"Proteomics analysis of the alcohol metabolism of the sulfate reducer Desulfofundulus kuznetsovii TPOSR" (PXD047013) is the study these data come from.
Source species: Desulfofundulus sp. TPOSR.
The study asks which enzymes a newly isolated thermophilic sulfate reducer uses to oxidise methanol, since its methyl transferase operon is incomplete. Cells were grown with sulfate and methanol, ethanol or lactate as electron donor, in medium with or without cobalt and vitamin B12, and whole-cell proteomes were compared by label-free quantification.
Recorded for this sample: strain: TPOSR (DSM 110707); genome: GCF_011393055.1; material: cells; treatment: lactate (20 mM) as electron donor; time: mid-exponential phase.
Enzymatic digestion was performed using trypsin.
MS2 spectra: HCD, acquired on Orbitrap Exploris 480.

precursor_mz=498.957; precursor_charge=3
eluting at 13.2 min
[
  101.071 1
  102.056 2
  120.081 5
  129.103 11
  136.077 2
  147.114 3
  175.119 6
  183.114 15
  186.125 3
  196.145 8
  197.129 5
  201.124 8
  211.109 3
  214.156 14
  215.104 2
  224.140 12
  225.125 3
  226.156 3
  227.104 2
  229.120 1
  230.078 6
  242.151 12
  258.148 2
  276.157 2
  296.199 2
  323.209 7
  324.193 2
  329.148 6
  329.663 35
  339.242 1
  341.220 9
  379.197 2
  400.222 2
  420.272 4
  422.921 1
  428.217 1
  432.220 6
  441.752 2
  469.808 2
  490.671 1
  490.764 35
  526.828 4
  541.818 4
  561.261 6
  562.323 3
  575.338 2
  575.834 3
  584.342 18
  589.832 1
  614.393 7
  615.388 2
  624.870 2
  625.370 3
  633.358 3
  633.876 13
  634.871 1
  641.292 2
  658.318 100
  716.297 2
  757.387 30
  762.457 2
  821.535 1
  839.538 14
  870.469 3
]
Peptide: EVVDNVPKPIKEK (prob. 0.99)
Mods: none | Molecular formula: C67H115N17O21 | Cleavages seen: 8 of 12 | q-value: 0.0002 | From protein: Large ribosomal subunit protein bL12 (rplL, A0A1M6LZB9) | Protein positions: 93-105 | Precursor neutral mass: 1493.849 Da
Fragment annotation: 147.114: y1; 276.157: y2; 614.393: y5; 839.538: y7; 420.272: y7^2; 469.808: y8^2; 526.828: y9^2; 584.342: y10^2; 633.876: y11^2; 422.921: y11^3; 229.120: b2; 129.103: y1-18; 258.148: y2-18; 821.535: y7-18; 575.338: y10-18^2; 575.834: y10-17^2; 624.870: y11-18^2; 625.370: y11-17^2; 211.109: b2-18; 102.056: a1; 201.124: a2